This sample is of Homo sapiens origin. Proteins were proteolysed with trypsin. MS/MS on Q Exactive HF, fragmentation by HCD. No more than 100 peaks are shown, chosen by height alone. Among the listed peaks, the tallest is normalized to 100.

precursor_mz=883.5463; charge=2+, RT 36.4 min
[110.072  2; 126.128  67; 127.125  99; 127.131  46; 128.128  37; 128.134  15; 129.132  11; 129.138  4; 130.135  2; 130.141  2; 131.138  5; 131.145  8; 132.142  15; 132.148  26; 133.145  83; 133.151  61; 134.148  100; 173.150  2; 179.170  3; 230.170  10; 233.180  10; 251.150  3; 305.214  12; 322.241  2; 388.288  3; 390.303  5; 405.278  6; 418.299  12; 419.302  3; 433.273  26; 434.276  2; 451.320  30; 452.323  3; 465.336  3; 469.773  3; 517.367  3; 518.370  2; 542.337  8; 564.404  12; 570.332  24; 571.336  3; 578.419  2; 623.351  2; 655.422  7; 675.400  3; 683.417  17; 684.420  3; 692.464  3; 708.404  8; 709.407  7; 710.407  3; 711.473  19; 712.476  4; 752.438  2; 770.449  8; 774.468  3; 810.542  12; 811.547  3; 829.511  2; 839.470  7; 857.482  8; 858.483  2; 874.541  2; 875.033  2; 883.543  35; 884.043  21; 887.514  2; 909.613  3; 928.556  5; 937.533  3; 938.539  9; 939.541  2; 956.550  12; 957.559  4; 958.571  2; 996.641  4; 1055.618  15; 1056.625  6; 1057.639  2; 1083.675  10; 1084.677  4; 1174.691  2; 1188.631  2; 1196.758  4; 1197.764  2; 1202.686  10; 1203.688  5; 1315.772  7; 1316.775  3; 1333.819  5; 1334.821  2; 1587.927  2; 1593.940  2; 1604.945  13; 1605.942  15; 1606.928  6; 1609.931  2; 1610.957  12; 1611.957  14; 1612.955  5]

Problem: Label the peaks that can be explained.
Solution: 110.07 = immonium H | 126.13 = tag reporter | 127.13 = tag reporter | 127.13 = tag reporter | 128.13 = tag reporter | 128.13 = tag reporter | 129.13 = tag reporter | 129.14 = tag reporter | 130.14 = tag reporter | 130.14 = tag reporter | 131.14 = tag reporter | 131.15 = tag reporter | 132.14 = tag reporter | 132.15 = tag reporter | 133.15 = tag reporter | 133.15 = tag reporter | 134.15 = tag reporter | 251.15 = HL internal | 305.21 = whole tag | 405.28 = a1 | 433.27 = b1 | 434.28 = b1 13C | 451.32 = y1 | 452.32 = y1 13C | 469.77 = b6-H2O++ | 542.34 = y7++ | 564.40 = y2 | 570.33 = b2 | 571.34 = b2 13C | 655.42 = a3 | 683.42 = b3 | 684.42 = b3 13C | 711.47 = y3 | 712.48 = y3 13C | 752.44 = b4-H2O | 770.45 = b4 | 810.54 = y4 | 811.55 = y4 13C | 839.47 = b5-H2O | 857.48 = b5 | 858.48 = b5 13C | 874.54 = precursor-H2O++ | 883.54 = precursor++ | 884.04 = precursor++ 13C | 909.61 = y5 | 928.56 = a6 | 938.54 = b6-H2O | 939.54 = b6-H2O 13C | 956.55 = b6 | 957.56 = b6 13C | 996.64 = y6 | 1055.62 = b7 | 1056.63 = b7 13C | 1083.68 = y7 | 1084.68 = y7 13C | 1174.69 = a8 | 1196.76 = y8 | 1197.76 = y8 13C | 1202.69 = b8 | 1203.69 = b8 13C | 1315.77 = b9 | 1316.78 = b9 13C | 1333.82 = y9 | 1334.82 = y9 13C

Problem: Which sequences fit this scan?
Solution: [+304.2071]-QHLSSVVFIK[+304.2071] (99%)

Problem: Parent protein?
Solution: Eukaryotic translation elongation factor 1 epsilon-1 (EEF1E1, O43324), residues 157 to 166.

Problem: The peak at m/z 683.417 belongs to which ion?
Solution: At m/z 683.417: b3, corresponding to the first 3 residues (QHL), charge 1+.

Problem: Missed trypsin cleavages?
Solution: Zero.

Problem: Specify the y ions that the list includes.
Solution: y1, y2, y3, y4, y5, y6, y7, y8 and y9.